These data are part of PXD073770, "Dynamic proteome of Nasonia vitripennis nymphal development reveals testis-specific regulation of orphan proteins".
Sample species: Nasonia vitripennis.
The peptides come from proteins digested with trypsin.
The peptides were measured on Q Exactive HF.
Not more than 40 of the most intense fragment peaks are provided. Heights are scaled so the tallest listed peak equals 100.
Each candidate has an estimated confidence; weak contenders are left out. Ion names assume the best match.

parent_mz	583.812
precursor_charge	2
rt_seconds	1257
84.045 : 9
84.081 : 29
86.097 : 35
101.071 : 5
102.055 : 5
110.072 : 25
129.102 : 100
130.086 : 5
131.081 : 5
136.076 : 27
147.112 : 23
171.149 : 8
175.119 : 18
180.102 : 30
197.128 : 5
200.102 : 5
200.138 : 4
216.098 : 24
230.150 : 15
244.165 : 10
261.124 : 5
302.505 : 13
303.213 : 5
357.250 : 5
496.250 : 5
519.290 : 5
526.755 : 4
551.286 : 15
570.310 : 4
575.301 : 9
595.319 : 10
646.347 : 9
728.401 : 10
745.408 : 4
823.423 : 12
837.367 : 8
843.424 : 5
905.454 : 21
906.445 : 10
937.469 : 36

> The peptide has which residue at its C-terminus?
R, arginine.

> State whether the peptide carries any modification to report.
No, none.

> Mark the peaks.
- 175.119: y1 +R
- 496.250: y4 +FSS
- 595.319: y5 +V
- 823.423: y7 +EV
- 937.469: y8 +N
- 230.150: b2 +TK
- 575.301: parent-NH3++
- 84.045: immonium E-H2O
- 84.081: immonium K-NH3
- 102.055: immonium E

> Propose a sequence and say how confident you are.
TKNEVVFSSR (99%)

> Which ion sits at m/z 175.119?
Ion: y1. m/z: 175.119. Corresponds to the last residue (R), charge 1+.